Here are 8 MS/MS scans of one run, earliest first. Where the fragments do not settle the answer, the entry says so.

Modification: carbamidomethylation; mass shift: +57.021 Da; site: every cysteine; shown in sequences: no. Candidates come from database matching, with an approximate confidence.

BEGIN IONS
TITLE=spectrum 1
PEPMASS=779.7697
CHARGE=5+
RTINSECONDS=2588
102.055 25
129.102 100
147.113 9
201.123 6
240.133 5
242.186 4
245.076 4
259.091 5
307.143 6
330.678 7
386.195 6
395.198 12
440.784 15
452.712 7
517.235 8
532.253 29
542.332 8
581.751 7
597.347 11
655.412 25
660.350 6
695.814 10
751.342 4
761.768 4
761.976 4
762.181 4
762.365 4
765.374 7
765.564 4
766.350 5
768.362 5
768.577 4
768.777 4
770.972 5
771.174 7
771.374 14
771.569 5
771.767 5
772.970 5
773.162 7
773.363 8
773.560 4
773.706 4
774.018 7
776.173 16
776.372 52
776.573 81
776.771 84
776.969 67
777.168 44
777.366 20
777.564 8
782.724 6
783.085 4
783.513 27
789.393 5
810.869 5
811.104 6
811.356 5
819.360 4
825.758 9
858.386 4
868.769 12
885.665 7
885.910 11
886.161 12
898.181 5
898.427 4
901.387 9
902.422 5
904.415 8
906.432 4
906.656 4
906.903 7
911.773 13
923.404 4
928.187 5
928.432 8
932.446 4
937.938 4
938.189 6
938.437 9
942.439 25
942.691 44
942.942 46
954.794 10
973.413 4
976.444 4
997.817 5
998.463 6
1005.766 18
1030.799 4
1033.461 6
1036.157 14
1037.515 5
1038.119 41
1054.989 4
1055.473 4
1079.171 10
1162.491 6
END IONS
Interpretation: KGGLSVIKPPTDEQQQRPQEEEEEEEDEKPQCK (confident, 99%)
Modified residues: only the fixed ones
Molecular formula: C161H260N46O64S
Backbone bonds with an ion: 17 of 32
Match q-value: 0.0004
Cleavage: one end was not made by the enzyme
Peak assignments: 147.113 y(1), 307.143 y(2), 532.253 y(4), 660.350 y(5), 330.678 y(5)^2+, 789.393 y(6), 395.198 y(6)^2+, 904.415 y(7), 452.712 y(7)^2+, 1033.461 y(8), 517.235 y(8)^2+, 1162.491 y(9), 581.751 y(9)^2+, 858.386 y(20)^3+, 901.387 y(21)^3+, 973.413 y(23)^3+, 1005.766 y(24)^3+, 1038.119 y(25)^3+, 542.332 b(6), 655.412 b(7), 783.513 b(8), 440.784 b(9)^2+, 597.347 b(12)^2+, 825.758 b(22)^3+, 868.769 b(23)^3+, 911.773 b(24)^3+, 954.794 b(25)^3+, 997.817 b(26)^3+, 1036.157 b(27)^3+, 1079.171 b(28)^3+, 129.102 y(1)-18, 771.374 y(6)-18, 386.195 y(6)-18^2+, 776.173 prec-18^5+, 776.372 prec-17^5+, 102.055 E immonium, 776.573 prec-17^5+ 13C, 776.771 prec-17^5+ 13C2, 776.969 prec-17^5+ 13C3

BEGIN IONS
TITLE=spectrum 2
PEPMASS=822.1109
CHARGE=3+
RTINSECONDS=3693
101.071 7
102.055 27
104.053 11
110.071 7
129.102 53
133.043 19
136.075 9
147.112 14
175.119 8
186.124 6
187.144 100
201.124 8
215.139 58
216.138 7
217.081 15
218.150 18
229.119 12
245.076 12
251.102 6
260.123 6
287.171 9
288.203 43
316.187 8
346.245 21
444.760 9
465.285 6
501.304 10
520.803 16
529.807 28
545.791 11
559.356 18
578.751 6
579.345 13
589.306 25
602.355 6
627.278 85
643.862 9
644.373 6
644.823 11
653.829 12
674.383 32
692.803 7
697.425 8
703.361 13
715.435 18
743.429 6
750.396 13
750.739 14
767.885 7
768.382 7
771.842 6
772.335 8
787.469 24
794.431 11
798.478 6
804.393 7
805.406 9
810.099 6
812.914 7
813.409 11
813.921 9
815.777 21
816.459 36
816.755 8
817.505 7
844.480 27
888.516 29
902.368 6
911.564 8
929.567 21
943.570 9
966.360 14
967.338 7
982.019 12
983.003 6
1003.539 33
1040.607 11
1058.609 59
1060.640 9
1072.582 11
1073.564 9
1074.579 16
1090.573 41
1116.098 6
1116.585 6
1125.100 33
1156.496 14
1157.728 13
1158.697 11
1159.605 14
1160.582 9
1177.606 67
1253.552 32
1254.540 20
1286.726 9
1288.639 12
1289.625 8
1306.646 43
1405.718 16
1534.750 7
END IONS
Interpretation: TLTGKTITLEVESSDTIDNVKAK via the M+1 peak (confident, 99%)
Modified residues: none
Molecular formula: C105H183N27O40
Backbone bonds with an ion: 18 of 22
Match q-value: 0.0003
Peak assignments: 147.112 y(1), 218.150 y(2), 346.245 y(3), 559.356 y(5), 674.383 y(6), 787.469 y(7), 888.516 y(8), 444.760 y(8)^2+, 1003.539 y(9), 1090.573 y(10), 545.791 y(10)^2+, 1177.606 y(11), 589.306 y(11)^2+, 1306.646 y(12), 653.829 y(12)^2+, 1405.718 y(13), 703.361 y(13)^2+, 1534.750 y(14), 767.885 y(14)^2+, 982.019 y(18)^2+, 1074.579 y(20)^2+, 1125.100 y(21)^2+, 750.396 y(21)^3+, 215.139 b(2), 316.187 b(3), 501.304 b(5), 602.355 b(6), 715.435 b(7), 929.567 b(9), 465.285 b(9)^2+, 1058.609 b(10), 529.807 b(10)^2+, 579.345 b(11)^2+, 1286.726 b(12), 643.862 b(12)^2+, 129.102 y(1)-18, 201.124 y(2)-17, 1159.605 y(11)-18, 1160.582 y(11)-17, 1288.639 y(12)-18, 1289.625 y(12)-17, 644.823 y(12)-18^2+, 1116.098 y(21)-18^2+, 1116.585 y(21)-17^2+, 697.425 b(7)-18, 798.478 b(8)-18, 911.564 b(9)-18, 1040.607 b(10)-18, 520.803 b(10)-18^2+, 187.144 a(2), 815.777 prec-18^3+, 186.124 internal-GK, 217.081 internal-ES, 229.119 internal-EV, 287.171 internal-TGK, 102.055 E immonium, 768.382 y(14)^2+ 13C

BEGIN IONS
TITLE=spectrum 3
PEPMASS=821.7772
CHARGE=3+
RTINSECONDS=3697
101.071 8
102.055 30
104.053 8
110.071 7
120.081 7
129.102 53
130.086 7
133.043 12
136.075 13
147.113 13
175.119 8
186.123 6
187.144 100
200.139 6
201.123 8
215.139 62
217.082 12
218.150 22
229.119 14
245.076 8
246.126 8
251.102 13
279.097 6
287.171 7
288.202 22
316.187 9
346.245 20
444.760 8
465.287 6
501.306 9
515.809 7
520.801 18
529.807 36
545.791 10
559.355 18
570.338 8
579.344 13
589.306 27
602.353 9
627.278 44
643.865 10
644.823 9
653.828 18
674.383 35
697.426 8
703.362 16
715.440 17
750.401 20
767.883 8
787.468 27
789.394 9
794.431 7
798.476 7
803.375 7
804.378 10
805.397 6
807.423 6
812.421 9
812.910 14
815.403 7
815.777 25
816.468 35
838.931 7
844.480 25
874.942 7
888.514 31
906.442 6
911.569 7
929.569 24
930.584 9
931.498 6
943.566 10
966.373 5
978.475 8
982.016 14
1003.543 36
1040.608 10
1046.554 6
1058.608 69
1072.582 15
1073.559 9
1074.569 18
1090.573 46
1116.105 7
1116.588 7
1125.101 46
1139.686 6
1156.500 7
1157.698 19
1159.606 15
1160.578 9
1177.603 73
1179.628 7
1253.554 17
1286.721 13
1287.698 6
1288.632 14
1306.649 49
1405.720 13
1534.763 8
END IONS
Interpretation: no confident match

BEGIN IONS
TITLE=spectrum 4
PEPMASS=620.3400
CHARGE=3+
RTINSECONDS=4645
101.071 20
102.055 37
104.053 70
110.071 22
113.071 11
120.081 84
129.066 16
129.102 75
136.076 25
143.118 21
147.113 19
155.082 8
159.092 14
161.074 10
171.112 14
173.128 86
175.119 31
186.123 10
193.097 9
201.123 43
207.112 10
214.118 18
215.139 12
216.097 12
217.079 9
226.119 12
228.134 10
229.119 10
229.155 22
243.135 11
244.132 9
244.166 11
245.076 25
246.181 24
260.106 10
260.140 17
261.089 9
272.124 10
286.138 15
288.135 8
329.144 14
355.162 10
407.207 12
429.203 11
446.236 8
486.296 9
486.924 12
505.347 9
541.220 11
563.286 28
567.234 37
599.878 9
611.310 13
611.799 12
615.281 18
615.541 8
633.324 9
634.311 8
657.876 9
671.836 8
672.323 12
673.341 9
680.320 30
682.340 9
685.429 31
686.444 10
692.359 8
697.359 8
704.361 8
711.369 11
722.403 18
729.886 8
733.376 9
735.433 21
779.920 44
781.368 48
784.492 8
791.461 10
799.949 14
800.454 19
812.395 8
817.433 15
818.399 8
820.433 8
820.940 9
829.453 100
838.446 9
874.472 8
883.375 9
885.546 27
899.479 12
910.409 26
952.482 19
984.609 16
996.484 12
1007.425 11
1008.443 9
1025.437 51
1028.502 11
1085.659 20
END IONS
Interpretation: AGMEN(deam)GVLTVTVPKVDVK via the M+1 peak (fairly confident, 90%)
Modified residues: deamidation on N5
Molecular formula: C81H140N20O27S
Backbone bonds with an ion: 11 of 17
Peak assignments: 147.113 y(1), 246.181 y(2), 685.429 y(6), 784.492 y(7), 885.546 y(8), 984.609 y(9), 1085.659 y(10), 599.878 y(11)^2+, 735.433 y(14)^2+, 799.949 y(15)^2+, 129.066 b(2), 260.106 b(3), 129.102 y(1)-18, 229.155 y(2)-17, 101.071 a(2), 102.055 E immonium, 104.053 M immonium, 800.454 y(15)^2+ 13C

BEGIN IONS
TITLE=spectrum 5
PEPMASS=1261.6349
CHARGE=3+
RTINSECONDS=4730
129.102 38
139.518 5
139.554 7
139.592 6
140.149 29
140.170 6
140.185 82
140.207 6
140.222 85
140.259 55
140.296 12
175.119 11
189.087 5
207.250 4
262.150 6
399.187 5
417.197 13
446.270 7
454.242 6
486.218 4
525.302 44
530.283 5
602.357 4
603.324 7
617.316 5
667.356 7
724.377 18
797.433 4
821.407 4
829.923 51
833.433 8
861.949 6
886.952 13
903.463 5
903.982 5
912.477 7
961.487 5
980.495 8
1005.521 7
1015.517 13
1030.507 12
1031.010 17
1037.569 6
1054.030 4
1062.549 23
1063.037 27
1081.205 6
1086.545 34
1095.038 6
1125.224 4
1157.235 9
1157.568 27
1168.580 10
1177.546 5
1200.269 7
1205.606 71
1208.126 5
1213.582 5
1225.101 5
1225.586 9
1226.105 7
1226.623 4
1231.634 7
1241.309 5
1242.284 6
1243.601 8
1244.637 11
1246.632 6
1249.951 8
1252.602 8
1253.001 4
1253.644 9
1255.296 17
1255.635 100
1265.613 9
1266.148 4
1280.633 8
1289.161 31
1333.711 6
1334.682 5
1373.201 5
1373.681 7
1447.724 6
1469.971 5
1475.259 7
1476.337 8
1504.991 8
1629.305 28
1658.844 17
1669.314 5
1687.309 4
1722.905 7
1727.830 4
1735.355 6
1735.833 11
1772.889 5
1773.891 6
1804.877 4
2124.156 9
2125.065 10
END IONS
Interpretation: SGESELEIPIAIRPTSETVM(ox)YPYYSKWIRGHR via the M+1 peak (doubtful, 15%); alternatively SGESELEIPIAIRPTSETVMYPYYSKW(ox)IRGHR via the M+1 peak (doubtful, 10%); alternatively none of these (leaning, 75%)
Peak assignments, taking the likeliest candidate: 175.119 y(1), 525.302 y(4), 1772.889 y(13), 886.952 y(13)^2+, 1095.038 y(17)^2+, 797.433 b(15)^2+, 1005.521 b(19)^2+, 1629.305 b(28)^2+, 2125.065 y(17)-64, 1063.037 y(17)-64^2+, 1255.296 prec-18^3+, 1255.635 prec-17^3+, 1773.891 y(13) 13C

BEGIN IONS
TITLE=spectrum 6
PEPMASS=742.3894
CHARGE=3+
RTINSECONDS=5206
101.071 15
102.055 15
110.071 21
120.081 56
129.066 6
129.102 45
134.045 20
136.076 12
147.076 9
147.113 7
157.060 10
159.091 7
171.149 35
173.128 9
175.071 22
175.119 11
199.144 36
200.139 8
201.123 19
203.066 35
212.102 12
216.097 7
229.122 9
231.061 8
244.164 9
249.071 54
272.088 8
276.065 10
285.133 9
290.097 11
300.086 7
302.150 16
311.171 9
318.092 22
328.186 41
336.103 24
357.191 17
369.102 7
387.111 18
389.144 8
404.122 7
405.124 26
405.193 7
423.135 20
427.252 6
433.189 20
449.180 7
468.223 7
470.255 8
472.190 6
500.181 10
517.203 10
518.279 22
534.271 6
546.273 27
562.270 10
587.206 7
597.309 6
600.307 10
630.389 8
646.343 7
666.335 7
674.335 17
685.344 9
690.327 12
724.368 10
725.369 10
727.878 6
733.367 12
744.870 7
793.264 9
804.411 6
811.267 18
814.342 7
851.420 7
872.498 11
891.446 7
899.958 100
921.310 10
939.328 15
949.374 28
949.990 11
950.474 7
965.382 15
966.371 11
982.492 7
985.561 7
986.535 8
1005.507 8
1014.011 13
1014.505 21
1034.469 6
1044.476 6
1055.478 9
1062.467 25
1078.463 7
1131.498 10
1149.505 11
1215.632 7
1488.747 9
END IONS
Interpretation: VVEVPNVSWDDIGGLENVKR (fairly confident, 90%)
Modified residues: none
Molecular formula: C98H157N27O32
Backbone bonds with an ion: 9 of 19
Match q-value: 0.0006
Cleavage: one end was not made by the enzyme
Peak assignments: 175.119 y(1), 872.498 y(8), 985.561 y(9), 1215.632 y(11), 1488.747 y(13), 744.870 y(13)^2+, 851.420 y(15)^2+, 899.958 y(16)^2+, 1014.011 y(18)^2+, 199.144 b(2), 328.186 b(3), 427.252 b(4), 891.446 y(16)-17^2+, 1005.507 y(18)-17^2+, 171.149 a(2), 311.171 internal-VPN, 389.144 internal-SWD, 102.055 E immonium, 159.091 W immonium, 1014.505 y(18)^2+ 13C

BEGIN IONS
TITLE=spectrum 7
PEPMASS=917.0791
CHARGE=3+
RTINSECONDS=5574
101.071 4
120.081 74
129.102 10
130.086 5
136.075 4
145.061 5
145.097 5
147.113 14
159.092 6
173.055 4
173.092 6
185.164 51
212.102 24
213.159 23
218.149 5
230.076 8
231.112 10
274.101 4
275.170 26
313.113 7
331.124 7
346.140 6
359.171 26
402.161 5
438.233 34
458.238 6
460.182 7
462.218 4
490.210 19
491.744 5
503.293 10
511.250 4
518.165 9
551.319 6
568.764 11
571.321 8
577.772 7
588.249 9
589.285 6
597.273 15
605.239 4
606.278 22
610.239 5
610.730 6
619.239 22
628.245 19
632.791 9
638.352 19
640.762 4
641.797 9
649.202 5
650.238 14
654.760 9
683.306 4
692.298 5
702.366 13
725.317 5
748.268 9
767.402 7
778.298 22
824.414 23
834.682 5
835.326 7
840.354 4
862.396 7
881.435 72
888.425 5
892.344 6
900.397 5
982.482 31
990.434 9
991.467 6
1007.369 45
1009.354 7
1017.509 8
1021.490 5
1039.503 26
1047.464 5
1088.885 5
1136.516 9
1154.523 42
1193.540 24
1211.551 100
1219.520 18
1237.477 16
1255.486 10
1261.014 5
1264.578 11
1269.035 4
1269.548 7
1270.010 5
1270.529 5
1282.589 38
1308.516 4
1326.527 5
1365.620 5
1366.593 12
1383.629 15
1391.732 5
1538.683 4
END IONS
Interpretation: VIPNFMCQGGDFTAGN(deam)GTGGESIYGAK (confident, 99%)
Modified residues: deamidation on N16
Molecular formula: C118H177N31O41S2
Backbone bonds with an ion: 21 of 26
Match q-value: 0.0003
Peak assignments: 147.113 y(1), 218.149 y(2), 275.170 y(3), 438.233 y(4), 551.319 y(5), 638.352 y(6), 767.402 y(7), 824.414 y(8), 881.435 y(9), 982.482 y(10), 491.744 y(10)^2+, 1039.503 y(11), 1154.523 y(12), 577.772 y(12)^2+, 1211.551 y(13), 606.278 y(13)^2+, 1282.589 y(14), 641.797 y(14)^2+, 1383.629 y(15), 1269.035 y(25)^2+, 213.159 b(2), 571.321 b(5), 702.366 b(6), 862.396 b(7), 1047.464 b(9), 1219.520 b(11), 1366.593 b(12), 1538.683 b(14), 129.102 y(1)-18, 130.086 y(1)-17, 1021.490 y(11)-18, 511.250 y(11)-18^2+, 1136.516 y(12)-18, 568.764 y(12)-18^2+, 1193.540 y(13)-18, 597.273 y(13)-18^2+, 1264.578 y(14)-18, 632.791 y(14)-18^2+, 1365.620 y(15)-18, 185.164 a(2), 145.061 internal-GD-28, 145.097 internal-TA-28, 173.055 internal-GD, 173.092 internal-TA, 212.102 internal-PN, 230.076 internal-GGD, 274.101 internal-N(deam)GT, 331.124 internal-GN(deam)GT, 359.171 internal-PNF, 490.210 internal-PNFM, 650.238 internal-PNFMC, 778.298 internal-PNFMCQ, 101.071 Q immonium, 120.081 F immonium, 136.075 Y immonium, 1269.548 y(25)^2+ 13C

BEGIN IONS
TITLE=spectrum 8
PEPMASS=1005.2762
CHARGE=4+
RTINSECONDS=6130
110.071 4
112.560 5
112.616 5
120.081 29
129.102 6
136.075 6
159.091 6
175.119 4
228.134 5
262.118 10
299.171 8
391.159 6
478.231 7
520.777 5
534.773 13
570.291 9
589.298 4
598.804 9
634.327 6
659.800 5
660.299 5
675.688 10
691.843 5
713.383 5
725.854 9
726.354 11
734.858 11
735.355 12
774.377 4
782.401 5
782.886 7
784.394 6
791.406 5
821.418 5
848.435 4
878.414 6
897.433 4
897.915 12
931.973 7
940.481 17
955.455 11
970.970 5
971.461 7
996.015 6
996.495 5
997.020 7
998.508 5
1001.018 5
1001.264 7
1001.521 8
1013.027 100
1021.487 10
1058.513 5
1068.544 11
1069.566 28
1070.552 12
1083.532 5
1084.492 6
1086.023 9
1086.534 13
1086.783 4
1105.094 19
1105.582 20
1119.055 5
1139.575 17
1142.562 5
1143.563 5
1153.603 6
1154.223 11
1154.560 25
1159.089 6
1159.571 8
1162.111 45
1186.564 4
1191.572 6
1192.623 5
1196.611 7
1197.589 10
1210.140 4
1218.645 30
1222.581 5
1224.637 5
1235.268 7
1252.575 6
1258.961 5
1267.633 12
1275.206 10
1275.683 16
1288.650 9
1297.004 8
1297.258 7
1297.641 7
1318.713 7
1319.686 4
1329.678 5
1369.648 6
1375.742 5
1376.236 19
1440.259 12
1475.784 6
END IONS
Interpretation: TNDRPSIGNLAGANSLLNALPEEVIQHTFNLKSQQAR via the M+1 peak (leaning, 80%); alternatively TNDRPSIGNLAGAN(deam)SLLNALPEEVIQHTFNLKSQQAR (doubtful, 10%)
Peak assignments, taking the likeliest candidate: 175.119 y(1), 589.298 y(5), 1192.623 y(10), 1329.678 y(11), 1013.027 y(17)^2+, 675.688 y(17)^3+, 1069.566 y(18)^2+, 713.383 y(18)^3+, 1105.094 y(19)^2+, 1162.111 y(20)^2+, 1218.645 y(21)^2+, 1275.206 y(22)^2+, 1318.713 y(23)^2+, 1375.742 y(24)^2+, 784.394 b(7), 955.455 b(9), 478.231 b(9)^2+, 1068.544 b(10), 534.773 b(10)^2+, 1139.575 b(11), 570.291 b(11)^2+, 1196.611 b(12), 598.804 b(12)^2+, 1267.633 b(13), 634.327 b(13)^2+, 734.858 b(15)^2+, 791.406 b(16)^2+, 940.481 b(19)^2+, 997.020 b(20)^2+, 1153.603 y(20)-17^2+, 1210.140 y(21)-17^2+, 725.854 b(15)-18^2+, 726.354 b(15)-17^2+, 782.401 b(16)-18^2+, 782.886 b(16)-17^2+, 931.973 b(19)-17^2+, 228.134 internal-NL, 262.118 internal-FN, 299.171 internal-NLA, 110.071 H immonium, 120.081 F immonium, 735.355 b(15)^2+ 13C, 1376.236 y(24)^2+ 13C

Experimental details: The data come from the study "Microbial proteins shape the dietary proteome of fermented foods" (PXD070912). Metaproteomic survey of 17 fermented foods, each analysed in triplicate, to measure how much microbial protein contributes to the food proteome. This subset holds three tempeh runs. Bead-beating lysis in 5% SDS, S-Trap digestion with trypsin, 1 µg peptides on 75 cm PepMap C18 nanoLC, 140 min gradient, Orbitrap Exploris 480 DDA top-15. Recorded for this sample: material: tempeh; extract: SDS lysate, S-Trap tryptic peptides. Proteins were proteolysed with trypsin. Note that the data were acquired on Orbitrap Exploris 480 with HCD fragmentation.